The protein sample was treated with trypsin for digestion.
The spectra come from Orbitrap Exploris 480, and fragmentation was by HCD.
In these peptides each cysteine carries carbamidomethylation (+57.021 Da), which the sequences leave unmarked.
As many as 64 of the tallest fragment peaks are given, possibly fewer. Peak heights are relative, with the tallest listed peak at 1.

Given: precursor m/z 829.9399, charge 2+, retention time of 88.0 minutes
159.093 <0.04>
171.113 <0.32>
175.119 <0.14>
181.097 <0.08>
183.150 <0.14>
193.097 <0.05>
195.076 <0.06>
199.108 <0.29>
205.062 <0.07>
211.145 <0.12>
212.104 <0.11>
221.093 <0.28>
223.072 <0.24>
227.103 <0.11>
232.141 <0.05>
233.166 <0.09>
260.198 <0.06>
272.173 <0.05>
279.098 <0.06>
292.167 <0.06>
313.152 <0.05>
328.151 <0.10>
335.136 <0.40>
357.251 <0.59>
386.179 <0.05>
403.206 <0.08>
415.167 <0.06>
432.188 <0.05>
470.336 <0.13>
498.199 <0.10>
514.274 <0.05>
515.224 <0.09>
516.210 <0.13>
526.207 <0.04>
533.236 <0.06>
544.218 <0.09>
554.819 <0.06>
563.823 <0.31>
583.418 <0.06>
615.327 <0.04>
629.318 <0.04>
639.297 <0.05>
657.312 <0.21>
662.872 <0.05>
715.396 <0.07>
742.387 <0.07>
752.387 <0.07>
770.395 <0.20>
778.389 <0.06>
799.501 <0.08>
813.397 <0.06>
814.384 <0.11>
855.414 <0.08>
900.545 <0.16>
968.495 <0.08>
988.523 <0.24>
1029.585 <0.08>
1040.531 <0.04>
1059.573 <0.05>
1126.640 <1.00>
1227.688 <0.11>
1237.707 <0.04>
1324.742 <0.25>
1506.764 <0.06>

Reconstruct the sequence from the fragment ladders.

The precursor's neutral mass is 1657.865 Da, given m/z 829.9399 and charge 2+.

y ladder (C-terminus first), start = water + proton (19.018):
y2 260.198: +241.180 = a gap that could be K + L/I
y3 357.251: +97.053 = P
y4 470.336: +113.085 = L/I
y5 583.418: +113.082 = L/I
y7 799.501: +216.083 = a gap that could be D + T, or E + S
y8 900.545: +101.044 = T
y9 1029.585: +129.040 = E
y10 1126.640: +97.055 = P
y11 1227.688: +101.048 = T
y12 1324.742: +97.054 = P
How far from the last y ion to MH+? 334.13 = a stretch of undetermined residues

In the b series, reading runs from the N-terminus and begins at a proton (1.007):
b2 221.093: +220.086 = a gap that could be G + Y
b3 335.136: +114.043 = N
b4 432.188: +97.052 = P
b5 533.236: +101.048 = T

Sequence with mass gaps: {220.086}NPTPET{216.083}LLP{241.180}. Leu and Ile weigh the same, so both are written L.

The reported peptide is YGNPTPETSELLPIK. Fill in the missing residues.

- YG: calculated 220.085, observed 220.086
- SE: calculated 216.075, observed 216.083
- IK: calculated 241.179, observed 241.180
Its calculated mass is 1657.856 Da, and the precursor gives 1657.865.

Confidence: confident, 99%
Interpreted peaks: 171.11 internal PT-CO, 181.10 internal PT-H2O, 183.15 internal LP-CO, 193.10 a2, 199.11 internal PT, 211.15 internal LP, 212.10 internal NP, 221.09 b2, 227.10 internal PE, 260.20 y2, 313.15 internal NPT, 328.15 internal TPE, 335.14 b3, 357.25 y3, 415.17 b4-NH3, 432.19 b4, 470.34 y4, 515.22 b5-H2O, 516.21 b5-NH3, 533.24 b5, 554.82 y10-H2O^2+, 563.82 y10^2+, 583.42 y5, 657.31 internal PETSEL, 662.87 y12^2+, 799.50 y7, 900.55 y8, 1029.59 y9, 1126.64 y10, 1227.69 y11, 1324.74 y12